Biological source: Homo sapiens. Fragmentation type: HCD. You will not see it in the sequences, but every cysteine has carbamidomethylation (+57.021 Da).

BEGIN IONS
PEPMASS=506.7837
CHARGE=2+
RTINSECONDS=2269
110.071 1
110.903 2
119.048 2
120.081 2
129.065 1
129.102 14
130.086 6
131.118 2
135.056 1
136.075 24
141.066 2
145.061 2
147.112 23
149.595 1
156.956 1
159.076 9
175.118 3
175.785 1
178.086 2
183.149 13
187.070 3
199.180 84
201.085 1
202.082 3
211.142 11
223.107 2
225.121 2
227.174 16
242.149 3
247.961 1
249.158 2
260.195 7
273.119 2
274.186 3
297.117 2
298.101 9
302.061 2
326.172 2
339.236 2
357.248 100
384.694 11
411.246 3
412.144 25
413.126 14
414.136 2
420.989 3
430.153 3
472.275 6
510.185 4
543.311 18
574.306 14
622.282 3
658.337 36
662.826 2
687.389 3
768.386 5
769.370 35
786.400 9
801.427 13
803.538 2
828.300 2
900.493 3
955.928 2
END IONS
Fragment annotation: 147.112 = y1; 260.195 = y2; 357.248 = y3; 472.275 = y4; 543.311 = y5; 658.337 = y6; 786.400 = y7; 227.174 = b2; 129.102 = y1-H2O; 130.086 = y1-NH3; 339.236 = y3-H2O; 768.386 = y7-H2O; 769.370 = y7-NH3; 384.694 = y7-H2O++; 199.180 = a2; 159.076 = int N(deam)A-CO; 183.149 = int PL-CO; 187.070 = int N(deam)A; 211.142 = int PL; 242.149 = int LQ; 326.172 = int DPL; 430.153 = int QN(deam)AD
Peptide: LLQN(deam)ADPLK, 99%
Formula: C45H77N11O15 | Calculated mass: 1011.5601 Da | Precursor error: -7.1 ppm | Bond coverage: 7 of 8 | Source protein: HLA class II histocompatibility antigen gamma chain (CD74, P04233) | Location: 145-153 | Neutral mass: 1011.553 Da | Residues whose order the peaks leave open: none